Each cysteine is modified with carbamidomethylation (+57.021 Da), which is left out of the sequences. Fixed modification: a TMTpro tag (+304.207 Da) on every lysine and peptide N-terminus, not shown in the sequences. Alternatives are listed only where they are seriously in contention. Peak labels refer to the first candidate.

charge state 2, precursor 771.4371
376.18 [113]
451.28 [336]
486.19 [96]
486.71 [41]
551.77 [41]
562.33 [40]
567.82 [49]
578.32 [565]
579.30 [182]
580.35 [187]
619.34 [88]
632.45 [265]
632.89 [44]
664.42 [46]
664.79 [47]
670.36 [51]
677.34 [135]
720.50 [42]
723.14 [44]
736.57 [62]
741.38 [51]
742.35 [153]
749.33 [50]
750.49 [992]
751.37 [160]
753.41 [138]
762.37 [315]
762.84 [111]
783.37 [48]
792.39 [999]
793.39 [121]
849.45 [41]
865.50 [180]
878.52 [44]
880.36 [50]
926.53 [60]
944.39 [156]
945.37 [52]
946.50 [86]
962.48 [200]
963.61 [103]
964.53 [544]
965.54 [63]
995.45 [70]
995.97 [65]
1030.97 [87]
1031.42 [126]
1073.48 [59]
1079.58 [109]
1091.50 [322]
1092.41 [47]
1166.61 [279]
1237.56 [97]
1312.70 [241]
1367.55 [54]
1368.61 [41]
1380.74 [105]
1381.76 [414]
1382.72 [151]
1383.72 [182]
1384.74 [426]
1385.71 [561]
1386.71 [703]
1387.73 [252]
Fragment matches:
376.18 b1
451.28 y1
562.33 y2-H2O
578.32 b3
579.30 b3 M+1
580.35 y2
677.34 b4
750.49 y4
751.37 y4 M+1
762.37 precursor-H2O 2+
792.39 b5
793.39 b5 M+1
849.45 b6
865.50 y5
946.50 y6-H2O
962.48 b7
963.61 b7 M+1
964.53 y6
965.54 y6 M+1
1073.48 b8-H2O
1079.58 y7
1091.50 b8
1092.41 b8 M+1
1166.61 y8
Match: ASDVDGLEK (prob. 0.99)
Elemental formula: C54[13C]14H114N12[15N]4O23; Precursor mass error: +0.2 ppm; Share of listed intensity explained: 53%; Bonds covered: 8 of 8; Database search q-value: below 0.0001; Observed mass: 1540.860 Da

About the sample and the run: Origin (species): Streptomyces formicae. The sample: material: whole-cell biomass; medium: SFM agar; time: 5 days growth. The protein sample was treated with trypsin for digestion. Note that the data were acquired on Orbitrap Eclipse with CID fragmentation. The fragment scans are low resolution (about ±0.5 m/z).